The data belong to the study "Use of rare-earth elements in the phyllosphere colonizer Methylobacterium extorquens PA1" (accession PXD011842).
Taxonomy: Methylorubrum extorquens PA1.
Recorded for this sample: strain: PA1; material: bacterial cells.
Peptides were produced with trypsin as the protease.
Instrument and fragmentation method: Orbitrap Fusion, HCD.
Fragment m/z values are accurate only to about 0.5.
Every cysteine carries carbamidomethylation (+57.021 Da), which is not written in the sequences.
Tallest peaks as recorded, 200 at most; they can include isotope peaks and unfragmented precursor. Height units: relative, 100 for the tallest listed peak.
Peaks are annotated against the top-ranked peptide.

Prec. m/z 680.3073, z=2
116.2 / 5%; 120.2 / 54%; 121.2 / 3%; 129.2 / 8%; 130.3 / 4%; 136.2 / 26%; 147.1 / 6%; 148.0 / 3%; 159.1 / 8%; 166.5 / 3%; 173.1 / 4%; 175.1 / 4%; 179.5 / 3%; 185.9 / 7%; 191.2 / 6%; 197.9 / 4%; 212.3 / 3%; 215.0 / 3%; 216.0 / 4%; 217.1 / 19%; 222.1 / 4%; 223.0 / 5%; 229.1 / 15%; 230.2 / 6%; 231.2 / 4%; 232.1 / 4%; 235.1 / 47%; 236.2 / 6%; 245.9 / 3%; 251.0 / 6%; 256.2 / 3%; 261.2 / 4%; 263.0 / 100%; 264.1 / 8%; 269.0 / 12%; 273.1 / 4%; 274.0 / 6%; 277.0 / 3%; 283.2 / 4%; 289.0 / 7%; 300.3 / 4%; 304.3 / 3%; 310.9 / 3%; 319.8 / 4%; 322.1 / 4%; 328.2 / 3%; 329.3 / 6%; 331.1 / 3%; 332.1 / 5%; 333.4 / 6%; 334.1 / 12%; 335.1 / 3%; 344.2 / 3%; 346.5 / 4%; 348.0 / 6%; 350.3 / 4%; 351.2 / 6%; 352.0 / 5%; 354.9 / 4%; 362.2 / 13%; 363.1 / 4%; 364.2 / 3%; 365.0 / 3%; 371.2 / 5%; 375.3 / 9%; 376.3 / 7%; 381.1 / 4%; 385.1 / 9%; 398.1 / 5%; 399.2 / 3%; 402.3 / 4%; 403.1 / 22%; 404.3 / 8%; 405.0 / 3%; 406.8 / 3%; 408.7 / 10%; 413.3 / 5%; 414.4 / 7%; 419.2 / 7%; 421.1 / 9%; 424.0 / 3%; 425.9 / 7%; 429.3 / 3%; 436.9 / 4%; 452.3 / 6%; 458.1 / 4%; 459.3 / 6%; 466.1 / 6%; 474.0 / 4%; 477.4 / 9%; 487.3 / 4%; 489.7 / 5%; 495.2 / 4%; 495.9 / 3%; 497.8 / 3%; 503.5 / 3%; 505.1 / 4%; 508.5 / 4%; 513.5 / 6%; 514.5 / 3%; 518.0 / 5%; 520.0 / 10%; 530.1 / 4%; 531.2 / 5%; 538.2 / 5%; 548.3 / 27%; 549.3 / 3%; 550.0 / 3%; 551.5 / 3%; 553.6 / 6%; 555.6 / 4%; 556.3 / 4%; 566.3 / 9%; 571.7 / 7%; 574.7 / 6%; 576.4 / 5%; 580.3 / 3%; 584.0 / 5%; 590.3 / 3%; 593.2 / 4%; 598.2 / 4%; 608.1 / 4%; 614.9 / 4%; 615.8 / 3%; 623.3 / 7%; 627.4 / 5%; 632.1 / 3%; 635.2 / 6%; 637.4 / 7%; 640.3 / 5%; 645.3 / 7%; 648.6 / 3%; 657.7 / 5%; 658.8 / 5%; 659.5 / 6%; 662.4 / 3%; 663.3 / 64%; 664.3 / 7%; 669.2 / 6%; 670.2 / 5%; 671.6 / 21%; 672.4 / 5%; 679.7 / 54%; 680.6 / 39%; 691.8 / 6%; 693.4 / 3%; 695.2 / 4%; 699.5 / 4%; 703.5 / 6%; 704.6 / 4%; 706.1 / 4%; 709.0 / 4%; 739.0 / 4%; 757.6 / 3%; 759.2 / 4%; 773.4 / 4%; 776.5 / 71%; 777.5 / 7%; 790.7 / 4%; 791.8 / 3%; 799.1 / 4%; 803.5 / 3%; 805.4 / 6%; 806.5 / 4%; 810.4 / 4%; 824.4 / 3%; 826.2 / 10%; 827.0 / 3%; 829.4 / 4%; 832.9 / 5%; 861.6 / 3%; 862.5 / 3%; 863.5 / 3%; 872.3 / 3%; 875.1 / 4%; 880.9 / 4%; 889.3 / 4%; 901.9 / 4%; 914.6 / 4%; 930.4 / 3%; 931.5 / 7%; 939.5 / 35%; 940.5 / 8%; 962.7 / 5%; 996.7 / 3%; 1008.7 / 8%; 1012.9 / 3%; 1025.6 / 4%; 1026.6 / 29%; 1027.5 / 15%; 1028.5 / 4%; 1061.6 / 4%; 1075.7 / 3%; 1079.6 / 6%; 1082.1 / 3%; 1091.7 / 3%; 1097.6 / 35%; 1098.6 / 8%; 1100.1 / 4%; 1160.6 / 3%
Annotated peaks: 136.2 is immonium Y | 147.1 is y1 | 235.1 is a2 | 263.0 is b2 | 334.1 is b3 | 362.2 is y3 | 363.1 is y3 13C | 403.1 is b4-H2O | 404.3 is b4-H2O 13C | 421.1 is b4 | 477.4 is y4 | 548.3 is y5 | 556.3 is a5 | 566.3 is b5-H2O | 663.3 is y6 | 664.3 is y6 13C | 671.6 is p-H2O++ | 776.5 is y7 | 777.5 is y7 13C | 939.5 is y8 | 940.5 is y8 13C | 1026.6 is y9 | 1027.5 is y9 13C | 1079.6 is y10-H2O | 1097.6 is y10 | 1098.6 is y10 13C
Proposed peptide: FDASYIDADSQK (0.99)
Precursor mass error: +0.8 ppm | Explained intensity: 39% | Backbone bonds with an ion: 9 of 11 | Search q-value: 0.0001 | Taxon: Methylorubrum extorquens | Neutral mass: 1358.600 Da